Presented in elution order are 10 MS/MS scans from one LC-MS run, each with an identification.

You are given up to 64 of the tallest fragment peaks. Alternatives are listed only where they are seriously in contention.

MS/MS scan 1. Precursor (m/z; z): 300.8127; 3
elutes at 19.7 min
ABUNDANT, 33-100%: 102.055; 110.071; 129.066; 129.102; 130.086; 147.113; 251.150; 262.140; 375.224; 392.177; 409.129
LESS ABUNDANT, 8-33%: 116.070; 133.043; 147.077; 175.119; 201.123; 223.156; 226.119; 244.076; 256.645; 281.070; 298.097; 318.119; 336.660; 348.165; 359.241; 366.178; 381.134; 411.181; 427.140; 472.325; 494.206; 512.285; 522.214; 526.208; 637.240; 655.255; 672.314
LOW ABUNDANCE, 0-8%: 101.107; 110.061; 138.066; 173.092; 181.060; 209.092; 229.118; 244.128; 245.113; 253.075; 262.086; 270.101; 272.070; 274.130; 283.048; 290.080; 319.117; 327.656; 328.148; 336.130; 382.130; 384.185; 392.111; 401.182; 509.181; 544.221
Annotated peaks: y1+ 147.113, y2+ 262.140, y3+ 375.224, y4+ 512.285, y4++ 256.645, y5+ 672.314, y5++ 336.660, y6++ 401.182, b2+ 229.118, b4+ 526.208, y1-H2O+ 129.102, y1-NH3+ 130.086, y2-H2O+ 244.128, y2-NH3+ 245.113, y5-H2O++ 327.656, y5-NH3++ 328.148, y6-H2O++ 392.177, a2+ 201.123, int. HL-CO 223.156, int. HL 251.150, int. EC(cam)-CO 262.086, int. C(cam)H-CO 270.101, int. EC(cam)-H2O 272.070, int. EC(cam) 290.080, int. C(cam)H 298.097, int. HLD 366.178, int. EC(cam)H-H2O 409.129, int. C(cam)HL 411.181, int. EC(cam)H 427.140, imm(K) 101.107, imm(E) 102.055, imm(H) 110.071, imm(C(cam)) 133.043
Best candidate: VEC(cam)HLDK
Confidence: high, 99%
Also possible: none in contention
Modified residues: carbamidomethylation on C3; Precursor error: -0.9 ppm; From protein: SHSP domain-containing protein (101741436, A0A8R1XGB9)

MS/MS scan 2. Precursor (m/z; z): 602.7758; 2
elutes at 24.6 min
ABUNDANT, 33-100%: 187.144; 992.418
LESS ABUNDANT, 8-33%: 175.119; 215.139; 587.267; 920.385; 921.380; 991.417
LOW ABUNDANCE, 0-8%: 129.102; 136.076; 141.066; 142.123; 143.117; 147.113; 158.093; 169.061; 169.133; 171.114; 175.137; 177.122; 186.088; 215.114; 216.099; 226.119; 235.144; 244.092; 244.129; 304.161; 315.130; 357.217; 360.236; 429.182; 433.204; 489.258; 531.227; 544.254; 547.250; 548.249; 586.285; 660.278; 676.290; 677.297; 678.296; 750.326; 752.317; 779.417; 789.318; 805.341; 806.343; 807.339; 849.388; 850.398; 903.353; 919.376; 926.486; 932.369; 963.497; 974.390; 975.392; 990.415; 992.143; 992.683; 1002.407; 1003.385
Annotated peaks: y1+ 175.119, y2+ 304.161, y3+ 433.204, y4+ 547.250, y5+ 676.290, y7+ 919.376, y8+ 990.415, b2+ 215.139, y1-NH3+ 158.093, a2+ 187.144, int. ANE 315.130
Best candidate: TIANEENEER
Confidence: high, 99%
Also possible: none in contention
Modified residues: none; Precursor error: +0.2 ppm; From protein: H(+)-transporting two-sector ATPase (100037424, A1E9B3)

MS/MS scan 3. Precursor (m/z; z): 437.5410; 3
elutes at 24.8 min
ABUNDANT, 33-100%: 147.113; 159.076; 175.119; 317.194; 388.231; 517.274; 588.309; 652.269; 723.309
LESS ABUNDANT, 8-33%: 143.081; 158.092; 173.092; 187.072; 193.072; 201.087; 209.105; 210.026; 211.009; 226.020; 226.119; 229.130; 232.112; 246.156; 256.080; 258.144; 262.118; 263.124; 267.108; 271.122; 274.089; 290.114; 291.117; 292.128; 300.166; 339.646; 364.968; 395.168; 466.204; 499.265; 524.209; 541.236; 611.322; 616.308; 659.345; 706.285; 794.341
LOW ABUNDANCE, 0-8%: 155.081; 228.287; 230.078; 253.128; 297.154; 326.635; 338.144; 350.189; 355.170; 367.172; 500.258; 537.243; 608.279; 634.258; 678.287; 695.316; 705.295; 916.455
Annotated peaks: y1+ 175.119, y2+ 246.156, y3+ 317.194, y4+ 388.231, y5+ 517.274, y6+ 588.309, y7+ 659.345, y9+ 916.455, b2+ 187.072, b4+ 395.168, b5+ 524.209, b6+ 652.269, b6++ 326.635, b7+ 723.309, b8+ 794.341, y1-NH3+ 158.092, y2-NH3+ 229.130, y3-NH3+ 300.166, y5-H2O+ 499.265, b6-H2O+ 634.258, b7-H2O+ 705.295, b7-NH3+ 706.285, a2+ 159.076, a4+ 367.172, a7+ 695.316, int. AA 143.081, int. AE-CO 173.092, int. AE 201.087, int. AH 209.105, int. HE 267.108, int. AHE 338.144, int. AHEQ 466.204
Best candidate: DAAHEQAAEAAAR
Confidence: high, 99%
Also possible: none in contention
Modified residues: none; Precursor error: +0.1 ppm

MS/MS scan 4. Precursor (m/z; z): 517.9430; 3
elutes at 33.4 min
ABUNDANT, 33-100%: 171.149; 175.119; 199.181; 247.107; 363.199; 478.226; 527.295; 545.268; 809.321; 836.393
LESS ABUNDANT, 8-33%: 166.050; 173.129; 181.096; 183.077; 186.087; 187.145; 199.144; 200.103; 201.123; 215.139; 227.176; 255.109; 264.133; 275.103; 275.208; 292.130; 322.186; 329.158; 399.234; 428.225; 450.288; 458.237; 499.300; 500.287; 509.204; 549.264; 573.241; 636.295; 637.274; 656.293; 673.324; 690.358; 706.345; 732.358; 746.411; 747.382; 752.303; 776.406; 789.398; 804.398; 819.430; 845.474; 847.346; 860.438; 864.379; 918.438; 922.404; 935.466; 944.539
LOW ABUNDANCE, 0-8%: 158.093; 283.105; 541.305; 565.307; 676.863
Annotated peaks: y2+ 275.208, y6+ 746.411, y7+ 845.474, y8+ 944.539, y9++ 541.305, y12++ 676.863, b2+ 200.103, b9+ 935.466, b2-NH3+ 183.077, b9-NH3+ 918.438, precursor++ 776.406
Best candidate: AQEAAHVVEDQVKK
Confidence: fairly high, 90%
Also possible: none in contention
Modified residues: none; Precursor error: +1.2 ppm

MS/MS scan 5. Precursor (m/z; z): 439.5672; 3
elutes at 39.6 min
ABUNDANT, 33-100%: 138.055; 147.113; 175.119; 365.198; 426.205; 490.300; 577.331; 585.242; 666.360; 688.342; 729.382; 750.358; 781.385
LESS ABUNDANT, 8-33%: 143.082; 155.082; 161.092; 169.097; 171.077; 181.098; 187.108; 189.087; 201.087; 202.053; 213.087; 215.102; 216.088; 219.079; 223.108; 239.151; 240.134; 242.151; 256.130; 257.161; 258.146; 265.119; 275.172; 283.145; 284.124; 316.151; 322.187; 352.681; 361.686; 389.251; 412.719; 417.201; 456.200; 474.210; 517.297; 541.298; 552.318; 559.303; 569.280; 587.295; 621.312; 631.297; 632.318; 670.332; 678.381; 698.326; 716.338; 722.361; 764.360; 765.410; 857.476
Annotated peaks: y1+ 147.113, y2+ 275.172, y4+ 517.297, y5+ 632.318, y6+ 729.382, y6++ 365.198, y7+ 857.476, b2+ 219.079, y2-H2O+ 257.161, y2-NH3+ 258.146, y9-NH3++ 541.298, b2-CH4SO+ 155.082
Best candidate: AM(ox)LQKPDLEQK
Confidence: high, 99%
Also possible: none in contention
Modified residues: oxidation on M2; Precursor error: -0.6 ppm; From protein: glutathione transferase (GST sigma, Q5CCJ4)

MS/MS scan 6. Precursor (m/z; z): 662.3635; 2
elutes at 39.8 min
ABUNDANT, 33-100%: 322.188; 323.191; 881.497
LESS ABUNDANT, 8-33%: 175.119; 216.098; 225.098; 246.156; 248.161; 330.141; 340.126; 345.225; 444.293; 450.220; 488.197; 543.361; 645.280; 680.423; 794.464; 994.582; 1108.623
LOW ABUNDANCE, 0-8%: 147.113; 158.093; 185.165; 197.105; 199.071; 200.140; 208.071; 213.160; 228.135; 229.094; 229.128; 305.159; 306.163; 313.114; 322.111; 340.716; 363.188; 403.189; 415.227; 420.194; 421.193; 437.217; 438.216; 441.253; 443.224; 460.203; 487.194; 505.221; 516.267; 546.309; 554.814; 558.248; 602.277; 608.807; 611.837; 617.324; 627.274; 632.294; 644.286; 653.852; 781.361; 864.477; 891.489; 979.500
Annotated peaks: y1+ 175.119, y2+ 246.156, y3+ 345.225, y4+ 444.293, y5+ 543.361, y6+ 680.423, y6++ 340.716, y7+ 794.464, y8+ 881.497, y8++ 441.253, y9+ 994.582, y10+ 1108.623, y10++ 554.814, y11++ 611.837, b2+ 216.098, b3+ 330.141, b4+ 443.224, b7+ 781.361, b9+ 979.500, y1-NH3+ 158.093, y2-NH3+ 229.128, y8-NH3+ 864.477, b2-NH3+ 199.071, b3-NH3+ 313.114, b6-NH3+ 627.274, a4+ 415.227, precursor-NH3++ 653.852
Best candidate: TNNLSNHVVVAR
Confidence: high, 99%
Also possible: none in contention
Modified residues: none; Precursor error: +5.2 ppm; From protein: Large ribosomal subunit protein eL22 (RpL22, Q5UAR7)

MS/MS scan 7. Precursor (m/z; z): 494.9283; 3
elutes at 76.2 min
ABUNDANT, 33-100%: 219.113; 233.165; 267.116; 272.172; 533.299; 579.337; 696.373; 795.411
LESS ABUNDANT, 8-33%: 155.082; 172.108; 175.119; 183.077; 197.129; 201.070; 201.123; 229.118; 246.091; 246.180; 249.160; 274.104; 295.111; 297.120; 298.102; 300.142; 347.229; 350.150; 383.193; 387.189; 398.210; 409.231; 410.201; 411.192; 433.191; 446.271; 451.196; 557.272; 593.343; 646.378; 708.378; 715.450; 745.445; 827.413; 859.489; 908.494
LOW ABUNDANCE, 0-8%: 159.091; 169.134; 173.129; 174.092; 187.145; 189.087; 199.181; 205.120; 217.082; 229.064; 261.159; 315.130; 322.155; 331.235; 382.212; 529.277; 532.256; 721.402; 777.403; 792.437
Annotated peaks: y1+ 175.119, y2+ 272.172, y3+ 409.231, y3++ 205.120, y5+ 579.337, y6+ 708.378, y7+ 795.411, y7++ 398.210, y8+ 908.494, b3+ 315.130, y7-H2O+ 777.403, b2-NH3+ 183.077, b3-H2O+ 297.120, b3-NH3+ 298.102, b4-H2O+ 410.201, b4-NH3+ 411.192, b5-H2O+ 557.272, a2+ 172.108, int. SEG 274.104, int. ISEG 387.189
Best candidate: QADIFISEGLHPR
Confidence: high, 99%
Also possible: none in contention
Modified residues: none; Precursor error: +0.3 ppm; From protein: Chaperonin subunit 6a zeta (692796, Q2F6C3)
Probable co-eluting peptide: MNVLSDALK/2 at m/z 495.77, with b2+ 246.091, y3+ 331.235, y6+ 646.378, y7+ 745.445, y8+ 859.489

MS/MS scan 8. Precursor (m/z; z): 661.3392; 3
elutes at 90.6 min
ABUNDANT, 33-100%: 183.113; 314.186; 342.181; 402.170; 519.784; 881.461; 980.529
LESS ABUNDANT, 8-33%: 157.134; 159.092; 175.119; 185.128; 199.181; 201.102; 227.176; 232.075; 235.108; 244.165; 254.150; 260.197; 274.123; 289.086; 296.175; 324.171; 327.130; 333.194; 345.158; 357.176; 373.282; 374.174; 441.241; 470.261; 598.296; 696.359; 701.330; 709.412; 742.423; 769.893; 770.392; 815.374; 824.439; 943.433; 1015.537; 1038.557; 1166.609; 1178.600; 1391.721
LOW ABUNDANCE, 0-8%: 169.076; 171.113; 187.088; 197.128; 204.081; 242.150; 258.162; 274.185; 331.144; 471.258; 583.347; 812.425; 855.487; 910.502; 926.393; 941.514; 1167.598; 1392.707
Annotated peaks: y6+ 742.423, y8+ 1015.537, y9+ 1178.600, y12+ 1391.721, y12++ 696.359, y13++ 769.893, b2+ 274.123, b3+ 345.158, y13++ 13C 770.392
Best candidate: LC(cam)AVFGGVYC(cam)LNRPIDK
Confidence: fairly high, 90%
Also possible: none in contention
Modified residues: carbamidomethylation on C2 and carbamidomethylation on C10; Precursor error: +2.2 ppm; From protein: Rab proteins geranylgeranyltransferase component A (101740100, A0A8R1WKF3)

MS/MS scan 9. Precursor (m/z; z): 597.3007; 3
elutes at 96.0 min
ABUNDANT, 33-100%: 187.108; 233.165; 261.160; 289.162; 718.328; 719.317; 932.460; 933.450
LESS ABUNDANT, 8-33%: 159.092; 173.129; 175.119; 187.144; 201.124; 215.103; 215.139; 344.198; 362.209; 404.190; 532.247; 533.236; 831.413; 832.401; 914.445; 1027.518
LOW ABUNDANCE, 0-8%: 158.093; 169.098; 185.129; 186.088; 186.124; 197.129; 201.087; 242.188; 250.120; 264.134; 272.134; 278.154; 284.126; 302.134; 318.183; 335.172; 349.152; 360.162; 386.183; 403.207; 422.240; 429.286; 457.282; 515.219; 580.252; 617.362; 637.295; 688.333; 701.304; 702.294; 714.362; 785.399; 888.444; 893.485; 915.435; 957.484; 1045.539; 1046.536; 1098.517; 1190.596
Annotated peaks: y2+ 278.154, y6+ 714.362, y7+ 785.399, y8+ 914.445, y9+ 1027.518, y10+ 1190.596, y12++ 688.333, b2+ 215.103, b3+ 302.134, b3-H2O+ 284.126, a2+ 187.108
Best candidate: DVSLANYIEAHEAVMK
Confidence: fairly high, 90%
Also possible: none in contention
Modified residues: none; Precursor error: +4.8 ppm; From protein: Angiotensin-converting enzyme (A0A8R2LUS0)
Probable co-eluting peptide: FITLWENNR/2 at m/z 596.81, with y1+ 175.119, b2+ 261.160, y2+ 289.162, b3+ 362.209, y3+ 403.207, y4+ 532.247, y5+ 718.328, y6+ 831.413, y7+ 932.460, y8+ 1045.539

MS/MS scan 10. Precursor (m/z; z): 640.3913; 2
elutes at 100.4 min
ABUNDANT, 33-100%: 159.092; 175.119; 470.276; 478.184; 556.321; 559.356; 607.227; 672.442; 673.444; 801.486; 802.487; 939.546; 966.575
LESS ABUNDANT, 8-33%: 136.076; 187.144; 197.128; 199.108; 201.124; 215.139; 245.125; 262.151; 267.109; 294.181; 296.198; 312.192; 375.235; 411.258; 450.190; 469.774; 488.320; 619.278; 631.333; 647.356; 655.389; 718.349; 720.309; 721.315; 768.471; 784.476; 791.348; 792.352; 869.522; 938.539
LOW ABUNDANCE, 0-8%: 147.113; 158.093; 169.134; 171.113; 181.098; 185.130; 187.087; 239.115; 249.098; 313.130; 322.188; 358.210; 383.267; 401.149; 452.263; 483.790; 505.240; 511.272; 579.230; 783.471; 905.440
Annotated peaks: y1+ 175.119, y5+ 556.321, y6+ 655.389, y7+ 768.471, y8+ 869.522, y9+ 966.575, y9++ 483.790, b2+ 215.139, b4+ 411.258, y1-NH3+ 158.093, b2-H2O+ 197.128, b3-H2O+ 296.198, a2+ 187.144, a4+ 383.267, int. PTL-H2O 294.181, int. PTL 312.192
Best candidate: LTVPTLVPIGNR
Confidence: high, 99%
Also possible: none in contention
Modified residues: none; Precursor error: +1.6 ppm; From protein: Unconventional prefoldin RPB5 interactor (A0A8R2AQG2)

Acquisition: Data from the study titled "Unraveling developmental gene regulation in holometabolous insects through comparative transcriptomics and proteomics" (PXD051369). Taxonomy: Bombyx mori. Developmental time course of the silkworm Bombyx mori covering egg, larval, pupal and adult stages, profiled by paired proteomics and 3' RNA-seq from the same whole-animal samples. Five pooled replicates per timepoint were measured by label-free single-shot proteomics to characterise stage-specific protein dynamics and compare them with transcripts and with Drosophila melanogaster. Experimental condition: material: whole animal; time: egg, freshly laid (white); stage: egg. Proteins were proteolysed with trypsin. The instrument was Orbitrap Exploris 480, and the fragmentation method was HCD.